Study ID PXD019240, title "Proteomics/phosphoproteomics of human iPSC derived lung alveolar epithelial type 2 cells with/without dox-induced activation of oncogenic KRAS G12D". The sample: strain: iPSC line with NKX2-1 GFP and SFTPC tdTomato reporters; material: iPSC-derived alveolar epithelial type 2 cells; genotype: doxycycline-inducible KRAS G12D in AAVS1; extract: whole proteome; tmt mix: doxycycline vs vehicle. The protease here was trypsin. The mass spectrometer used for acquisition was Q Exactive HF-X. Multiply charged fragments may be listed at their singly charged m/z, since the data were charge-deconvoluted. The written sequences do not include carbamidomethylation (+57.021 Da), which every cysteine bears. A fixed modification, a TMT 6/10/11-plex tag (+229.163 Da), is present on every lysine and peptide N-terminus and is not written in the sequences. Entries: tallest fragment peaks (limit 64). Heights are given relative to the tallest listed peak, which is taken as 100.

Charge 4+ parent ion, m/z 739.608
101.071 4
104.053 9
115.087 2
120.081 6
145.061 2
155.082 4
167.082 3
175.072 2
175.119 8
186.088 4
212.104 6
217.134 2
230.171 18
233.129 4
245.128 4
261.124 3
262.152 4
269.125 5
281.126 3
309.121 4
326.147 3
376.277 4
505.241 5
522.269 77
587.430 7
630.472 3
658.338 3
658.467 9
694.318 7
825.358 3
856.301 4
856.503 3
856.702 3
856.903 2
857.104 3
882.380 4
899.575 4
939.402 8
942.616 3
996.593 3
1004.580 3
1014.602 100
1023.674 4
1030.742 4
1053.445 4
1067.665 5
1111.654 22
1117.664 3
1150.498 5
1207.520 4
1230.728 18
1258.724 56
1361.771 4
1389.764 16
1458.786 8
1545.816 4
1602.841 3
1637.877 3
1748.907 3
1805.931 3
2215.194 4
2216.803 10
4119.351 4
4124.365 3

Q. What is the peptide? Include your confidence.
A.
1) KAPGSDPFMSSGQGPNGGMGDPYSR, probability 99%

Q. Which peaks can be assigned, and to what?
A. {"b6": 1014.602, "y4": 522.269, "b8": 1258.724, "b7": 1111.654, "a8": 1230.728, "cleaved tag": 230.171, "b9": 1389.764, "b2": 658.467, "imm(M)": 104.053, "y1": 175.119, "y9": 939.402, "b10-H2O": 1458.786, "y6": 694.318, "b1": 587.430, "imm(F)": 120.081, "int(PN)": 212.104, "y11": 1150.498, "y4-NH3": 505.241, "int(GPN)": 269.125, "y8": 882.380, "int(GQ)": 186.088, "int(PY-CO)": 233.129, "y10": 1053.445, "y12": 1207.520, "int(PG)": 155.082, "a9": 1361.771, "imm(Q)": 101.071, "y2": 262.152, "b11-H2O": 1545.816, "y2-NH3": 245.128, "b5": 899.575, "y7": 825.358, "int(GPNG)": 326.147, "b6-H2O": 996.593, "int(PY)": 261.124, "b14": 1805.931, "a2": 630.472, "b12-H2O": 1602.841, "b13": 1748.907, "int(GS)": 145.061, "int(SS)": 175.072}

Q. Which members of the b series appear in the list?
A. b1, b2, b5, b6, b7, b8, b9, b13 and b14.

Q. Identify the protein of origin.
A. AT-rich interactive domain-containing protein 1A (ARID1A, O14497), residues 1238 to 1262.

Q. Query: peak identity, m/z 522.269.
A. The signal at m/z 522.269 is annotated y4: the last 4 residues (PYSR), charge 1+.